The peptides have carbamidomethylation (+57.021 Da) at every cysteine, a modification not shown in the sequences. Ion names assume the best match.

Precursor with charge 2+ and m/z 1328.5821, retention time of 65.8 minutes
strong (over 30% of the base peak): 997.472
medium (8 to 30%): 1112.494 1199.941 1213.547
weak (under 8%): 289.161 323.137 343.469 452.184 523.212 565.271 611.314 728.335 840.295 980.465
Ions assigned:
289.161 y2+
565.271 y4+
728.335 y5+
997.472 y8+
1112.494 y9+
1213.547 y10+
523.212 b6-H2O+
Rank 1: EADGPALEDDSTEITDPTAYFENR 90%
Mods: none | Explained intensity: 83% | From protein: Lysine--tRNA ligase (CHLRE_03g160500v5, A8J7C8) | Organism: Chlamydomonas reinhardtii | Observed mass: 2655.150 Da

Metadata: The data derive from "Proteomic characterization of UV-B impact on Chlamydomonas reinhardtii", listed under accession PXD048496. Taxonomy: Chlamydomonas reinhardtii. Experimental condition: material: cells, membrane-enriched pellet; treatment: control (UV-B blocked); time: 16 h; medium: High Salt Medium. enzyme=trypsin. Run on Q Exactive HF.